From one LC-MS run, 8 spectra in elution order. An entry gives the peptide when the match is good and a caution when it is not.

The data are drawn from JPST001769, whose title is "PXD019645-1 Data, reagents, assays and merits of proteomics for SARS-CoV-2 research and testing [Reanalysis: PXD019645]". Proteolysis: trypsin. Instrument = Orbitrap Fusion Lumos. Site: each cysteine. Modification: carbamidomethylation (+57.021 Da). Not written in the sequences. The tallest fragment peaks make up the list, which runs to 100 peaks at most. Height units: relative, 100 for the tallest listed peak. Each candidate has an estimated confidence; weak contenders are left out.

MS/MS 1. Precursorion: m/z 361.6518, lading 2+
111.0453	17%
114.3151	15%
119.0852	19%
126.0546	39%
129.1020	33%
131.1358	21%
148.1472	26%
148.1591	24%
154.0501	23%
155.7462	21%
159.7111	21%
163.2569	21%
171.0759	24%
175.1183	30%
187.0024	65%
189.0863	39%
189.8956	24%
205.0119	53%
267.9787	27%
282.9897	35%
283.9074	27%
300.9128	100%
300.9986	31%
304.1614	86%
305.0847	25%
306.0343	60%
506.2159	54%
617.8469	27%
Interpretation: unknown

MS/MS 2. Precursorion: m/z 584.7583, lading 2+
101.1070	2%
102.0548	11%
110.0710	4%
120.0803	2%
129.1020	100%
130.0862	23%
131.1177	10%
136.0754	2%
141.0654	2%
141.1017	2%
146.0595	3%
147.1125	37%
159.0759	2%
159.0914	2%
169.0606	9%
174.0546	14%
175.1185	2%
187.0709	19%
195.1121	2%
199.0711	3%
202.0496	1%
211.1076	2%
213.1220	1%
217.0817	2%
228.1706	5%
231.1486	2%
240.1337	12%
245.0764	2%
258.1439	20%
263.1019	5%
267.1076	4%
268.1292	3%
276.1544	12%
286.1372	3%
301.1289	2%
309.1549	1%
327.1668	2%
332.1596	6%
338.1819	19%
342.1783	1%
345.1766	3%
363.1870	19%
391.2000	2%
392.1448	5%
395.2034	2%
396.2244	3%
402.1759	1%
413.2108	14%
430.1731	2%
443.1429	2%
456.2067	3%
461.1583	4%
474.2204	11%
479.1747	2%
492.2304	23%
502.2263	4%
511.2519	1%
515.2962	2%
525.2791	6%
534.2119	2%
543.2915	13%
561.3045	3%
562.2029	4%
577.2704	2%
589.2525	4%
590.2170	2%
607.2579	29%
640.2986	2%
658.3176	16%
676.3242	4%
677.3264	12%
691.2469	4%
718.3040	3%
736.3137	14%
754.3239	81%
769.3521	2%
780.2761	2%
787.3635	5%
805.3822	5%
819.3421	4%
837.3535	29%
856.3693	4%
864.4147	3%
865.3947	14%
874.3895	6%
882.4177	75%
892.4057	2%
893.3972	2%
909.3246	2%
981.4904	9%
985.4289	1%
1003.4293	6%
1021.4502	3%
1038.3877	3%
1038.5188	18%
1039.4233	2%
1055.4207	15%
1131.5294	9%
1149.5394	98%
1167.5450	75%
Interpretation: none found

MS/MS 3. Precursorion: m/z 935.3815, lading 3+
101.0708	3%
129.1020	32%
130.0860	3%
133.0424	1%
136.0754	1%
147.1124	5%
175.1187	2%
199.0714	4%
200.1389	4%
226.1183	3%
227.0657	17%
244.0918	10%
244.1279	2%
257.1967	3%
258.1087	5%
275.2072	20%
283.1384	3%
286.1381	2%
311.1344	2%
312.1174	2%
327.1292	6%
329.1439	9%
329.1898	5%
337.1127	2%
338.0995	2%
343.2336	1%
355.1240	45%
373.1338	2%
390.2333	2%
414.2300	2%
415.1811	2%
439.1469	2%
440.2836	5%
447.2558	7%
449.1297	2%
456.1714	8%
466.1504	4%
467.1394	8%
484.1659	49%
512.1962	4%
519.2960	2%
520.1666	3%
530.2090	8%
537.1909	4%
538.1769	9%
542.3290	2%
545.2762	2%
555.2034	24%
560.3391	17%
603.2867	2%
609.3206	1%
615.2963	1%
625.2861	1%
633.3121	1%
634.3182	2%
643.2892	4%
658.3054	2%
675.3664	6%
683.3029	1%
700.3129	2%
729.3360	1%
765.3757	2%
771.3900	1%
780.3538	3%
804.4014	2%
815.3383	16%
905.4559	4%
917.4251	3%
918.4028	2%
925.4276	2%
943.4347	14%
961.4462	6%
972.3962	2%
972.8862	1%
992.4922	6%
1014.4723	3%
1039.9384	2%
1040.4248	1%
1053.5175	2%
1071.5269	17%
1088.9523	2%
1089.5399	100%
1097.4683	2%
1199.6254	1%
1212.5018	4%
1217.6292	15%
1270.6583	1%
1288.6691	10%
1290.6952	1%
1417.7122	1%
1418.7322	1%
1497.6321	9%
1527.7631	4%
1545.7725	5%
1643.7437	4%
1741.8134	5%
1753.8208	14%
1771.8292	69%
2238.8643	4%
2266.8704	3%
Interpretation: unknown

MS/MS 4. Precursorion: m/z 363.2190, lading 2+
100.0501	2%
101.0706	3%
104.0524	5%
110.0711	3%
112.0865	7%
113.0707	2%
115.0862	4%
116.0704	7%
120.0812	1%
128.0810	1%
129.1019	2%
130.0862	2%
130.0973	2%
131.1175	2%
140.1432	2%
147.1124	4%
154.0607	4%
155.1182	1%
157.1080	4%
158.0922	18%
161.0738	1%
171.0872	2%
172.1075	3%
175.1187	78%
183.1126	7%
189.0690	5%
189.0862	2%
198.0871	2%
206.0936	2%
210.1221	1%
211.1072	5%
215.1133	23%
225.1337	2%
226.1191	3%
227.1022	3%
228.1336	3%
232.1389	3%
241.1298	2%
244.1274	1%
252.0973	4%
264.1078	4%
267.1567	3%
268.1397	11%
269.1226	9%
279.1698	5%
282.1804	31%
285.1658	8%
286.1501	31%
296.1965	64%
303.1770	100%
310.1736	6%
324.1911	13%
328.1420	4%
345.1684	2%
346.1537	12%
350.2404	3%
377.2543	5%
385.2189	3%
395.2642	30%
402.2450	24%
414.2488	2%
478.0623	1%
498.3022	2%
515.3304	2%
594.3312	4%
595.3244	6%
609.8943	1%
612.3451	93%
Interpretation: no peptide assigned

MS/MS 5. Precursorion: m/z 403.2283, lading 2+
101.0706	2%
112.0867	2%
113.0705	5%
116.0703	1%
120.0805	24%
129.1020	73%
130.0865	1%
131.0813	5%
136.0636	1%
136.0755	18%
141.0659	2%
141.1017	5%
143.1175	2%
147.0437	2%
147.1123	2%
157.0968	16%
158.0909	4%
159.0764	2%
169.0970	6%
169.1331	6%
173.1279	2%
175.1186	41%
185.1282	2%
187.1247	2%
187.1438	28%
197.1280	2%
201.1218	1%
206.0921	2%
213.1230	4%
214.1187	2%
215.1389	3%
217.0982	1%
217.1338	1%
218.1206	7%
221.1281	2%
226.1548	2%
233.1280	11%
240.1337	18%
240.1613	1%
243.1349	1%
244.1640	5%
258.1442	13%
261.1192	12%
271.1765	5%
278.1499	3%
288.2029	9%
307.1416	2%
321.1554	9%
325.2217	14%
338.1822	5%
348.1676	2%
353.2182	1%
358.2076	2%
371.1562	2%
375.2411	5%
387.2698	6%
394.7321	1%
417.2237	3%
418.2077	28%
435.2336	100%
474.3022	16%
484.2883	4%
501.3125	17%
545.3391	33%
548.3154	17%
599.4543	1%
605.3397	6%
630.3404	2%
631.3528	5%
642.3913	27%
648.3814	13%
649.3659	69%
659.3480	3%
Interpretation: unknown

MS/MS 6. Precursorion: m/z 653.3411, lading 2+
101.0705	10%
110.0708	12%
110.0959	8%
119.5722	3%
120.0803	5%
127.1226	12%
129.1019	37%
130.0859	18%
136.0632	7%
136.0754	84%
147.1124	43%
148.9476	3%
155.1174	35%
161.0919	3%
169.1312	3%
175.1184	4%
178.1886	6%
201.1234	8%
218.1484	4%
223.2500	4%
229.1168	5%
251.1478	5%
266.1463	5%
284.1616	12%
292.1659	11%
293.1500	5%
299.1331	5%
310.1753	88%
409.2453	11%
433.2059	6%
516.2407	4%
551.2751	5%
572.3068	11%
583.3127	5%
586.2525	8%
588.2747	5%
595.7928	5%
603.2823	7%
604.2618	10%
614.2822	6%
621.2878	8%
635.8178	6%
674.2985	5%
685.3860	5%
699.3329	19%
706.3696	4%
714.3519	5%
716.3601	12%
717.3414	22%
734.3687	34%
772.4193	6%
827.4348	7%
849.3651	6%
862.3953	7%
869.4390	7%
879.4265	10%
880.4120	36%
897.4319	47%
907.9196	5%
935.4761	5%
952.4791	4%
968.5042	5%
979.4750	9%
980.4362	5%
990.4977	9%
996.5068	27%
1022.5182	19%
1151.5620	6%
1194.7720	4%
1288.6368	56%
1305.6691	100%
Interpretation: none found

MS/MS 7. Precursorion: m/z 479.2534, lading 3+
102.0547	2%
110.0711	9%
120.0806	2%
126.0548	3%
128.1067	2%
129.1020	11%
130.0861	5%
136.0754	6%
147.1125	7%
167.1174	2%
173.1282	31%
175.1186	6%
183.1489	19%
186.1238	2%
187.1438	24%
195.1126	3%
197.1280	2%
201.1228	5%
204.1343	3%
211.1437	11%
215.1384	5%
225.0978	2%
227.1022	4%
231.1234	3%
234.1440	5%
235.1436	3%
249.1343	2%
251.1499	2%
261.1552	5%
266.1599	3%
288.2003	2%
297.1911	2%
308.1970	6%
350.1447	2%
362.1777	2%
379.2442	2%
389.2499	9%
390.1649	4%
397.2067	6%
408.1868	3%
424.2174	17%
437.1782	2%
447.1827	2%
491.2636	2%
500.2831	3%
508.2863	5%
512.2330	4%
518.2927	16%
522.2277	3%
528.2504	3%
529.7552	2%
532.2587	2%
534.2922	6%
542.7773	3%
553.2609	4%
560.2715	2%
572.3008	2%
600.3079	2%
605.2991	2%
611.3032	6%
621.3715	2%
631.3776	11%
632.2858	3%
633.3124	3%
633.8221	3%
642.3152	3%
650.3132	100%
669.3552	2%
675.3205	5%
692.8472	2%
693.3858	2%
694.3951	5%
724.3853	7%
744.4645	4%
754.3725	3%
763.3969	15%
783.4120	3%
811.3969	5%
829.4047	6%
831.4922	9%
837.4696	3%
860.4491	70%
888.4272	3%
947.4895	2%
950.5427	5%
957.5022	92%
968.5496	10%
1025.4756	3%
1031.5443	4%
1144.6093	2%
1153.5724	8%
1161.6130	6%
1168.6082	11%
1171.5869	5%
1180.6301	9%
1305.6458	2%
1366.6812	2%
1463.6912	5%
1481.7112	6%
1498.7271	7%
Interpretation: unknown
Some peaks fit a peptide that may have been co-isolated: KHLEINPDHSIIETLR, 4+, precursor 479.52. Ions: y1 175.1186, b2 266.1599, y2 288.2003, b3 379.2442, y3 389.2499, b4 508.2863, y4 518.2927, b5 621.3715, y5 631.3776, y6 744.4645, y7 831.4922, b8 947.4895, y8 968.5496, b10 1171.5869, y10 1180.6301

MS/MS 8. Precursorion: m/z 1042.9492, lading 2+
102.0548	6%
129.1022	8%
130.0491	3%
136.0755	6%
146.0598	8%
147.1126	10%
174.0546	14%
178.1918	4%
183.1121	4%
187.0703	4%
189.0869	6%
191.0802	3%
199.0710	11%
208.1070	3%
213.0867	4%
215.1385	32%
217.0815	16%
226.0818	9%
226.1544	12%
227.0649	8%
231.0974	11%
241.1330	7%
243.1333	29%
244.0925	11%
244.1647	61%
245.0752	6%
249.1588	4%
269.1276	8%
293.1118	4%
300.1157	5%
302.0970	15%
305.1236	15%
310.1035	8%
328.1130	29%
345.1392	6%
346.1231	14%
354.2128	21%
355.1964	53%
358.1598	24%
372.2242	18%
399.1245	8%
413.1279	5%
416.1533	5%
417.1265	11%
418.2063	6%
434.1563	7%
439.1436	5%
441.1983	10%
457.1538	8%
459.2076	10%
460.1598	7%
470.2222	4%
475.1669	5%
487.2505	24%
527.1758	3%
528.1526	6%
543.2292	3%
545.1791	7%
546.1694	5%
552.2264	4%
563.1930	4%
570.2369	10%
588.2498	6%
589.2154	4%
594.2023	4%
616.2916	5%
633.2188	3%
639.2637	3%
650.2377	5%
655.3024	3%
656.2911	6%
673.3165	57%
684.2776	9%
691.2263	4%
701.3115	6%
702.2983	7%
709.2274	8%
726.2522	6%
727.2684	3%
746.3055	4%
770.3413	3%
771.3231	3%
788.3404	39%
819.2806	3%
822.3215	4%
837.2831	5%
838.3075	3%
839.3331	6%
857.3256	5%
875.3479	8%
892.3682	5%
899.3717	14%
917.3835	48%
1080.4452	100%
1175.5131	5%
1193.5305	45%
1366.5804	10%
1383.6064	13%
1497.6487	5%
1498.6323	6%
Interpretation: none found